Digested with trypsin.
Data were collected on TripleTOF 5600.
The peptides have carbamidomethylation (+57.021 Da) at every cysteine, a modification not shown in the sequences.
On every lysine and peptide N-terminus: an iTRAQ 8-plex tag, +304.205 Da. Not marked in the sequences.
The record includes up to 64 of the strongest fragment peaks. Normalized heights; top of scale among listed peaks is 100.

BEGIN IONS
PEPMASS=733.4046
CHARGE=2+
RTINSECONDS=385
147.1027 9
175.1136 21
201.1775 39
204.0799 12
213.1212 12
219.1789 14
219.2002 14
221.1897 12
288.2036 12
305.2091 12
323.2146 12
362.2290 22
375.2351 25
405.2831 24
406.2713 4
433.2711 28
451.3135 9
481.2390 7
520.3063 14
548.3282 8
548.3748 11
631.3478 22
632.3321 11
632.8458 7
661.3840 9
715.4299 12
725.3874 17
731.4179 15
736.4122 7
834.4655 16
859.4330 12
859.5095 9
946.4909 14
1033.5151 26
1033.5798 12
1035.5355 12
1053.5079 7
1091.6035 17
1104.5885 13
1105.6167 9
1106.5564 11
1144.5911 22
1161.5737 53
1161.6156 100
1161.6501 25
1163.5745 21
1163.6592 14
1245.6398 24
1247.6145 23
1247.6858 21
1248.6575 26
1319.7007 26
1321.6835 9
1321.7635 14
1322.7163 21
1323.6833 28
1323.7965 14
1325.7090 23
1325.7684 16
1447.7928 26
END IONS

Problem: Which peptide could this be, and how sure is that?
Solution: GASSQVQESIR
P(correct): 99%

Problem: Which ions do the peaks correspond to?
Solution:
288.2036 y2
362.2290 b1
375.2351 y3
405.2831 a2
433.2711 b2
520.3063 b3
632.3321 y5
731.4179 y6
834.4655 b6
946.4909 y8
1033.5151 y9
1161.5737 b9-NH3